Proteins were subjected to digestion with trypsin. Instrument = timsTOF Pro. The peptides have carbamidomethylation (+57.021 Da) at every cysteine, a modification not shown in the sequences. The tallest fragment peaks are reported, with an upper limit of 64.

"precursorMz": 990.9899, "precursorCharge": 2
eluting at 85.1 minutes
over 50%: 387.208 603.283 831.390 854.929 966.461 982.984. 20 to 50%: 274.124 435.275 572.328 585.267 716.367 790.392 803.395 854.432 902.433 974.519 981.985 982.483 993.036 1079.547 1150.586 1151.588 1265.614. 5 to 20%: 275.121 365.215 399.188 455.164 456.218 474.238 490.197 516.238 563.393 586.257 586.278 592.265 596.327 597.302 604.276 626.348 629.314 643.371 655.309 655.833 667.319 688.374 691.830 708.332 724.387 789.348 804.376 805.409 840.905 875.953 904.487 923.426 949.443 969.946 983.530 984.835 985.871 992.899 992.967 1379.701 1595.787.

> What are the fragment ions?
y3	435.275
y4	572.328
y5	643.371
y6	803.395
y7	966.461
y8	1079.547
y9	1150.586
y10	1265.614
y14++	854.432
b2	274.124
b3	387.208
b4	474.238
b5	603.283
b6	716.367
b7	831.390
b8	902.433
y5-NH3	626.348
y7-NH3	949.443
b5-H2O	585.267
a6	688.374
p-H2O++	981.985
p-NH3++	982.483
p-NH3++ isotope	982.984
y9 isotope	1151.588

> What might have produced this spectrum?
1. CLLSEIDALYCAHFIR (99%)

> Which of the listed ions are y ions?
y3, y4, y5, y6, y7, y8, y9, y10 and y14.

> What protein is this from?
THO complex subunit 2 (OXD698_LOCUS4285, A0A818KNZ3, Adineta steineri), residues 1480 to 1495 (shared; other genes: 3).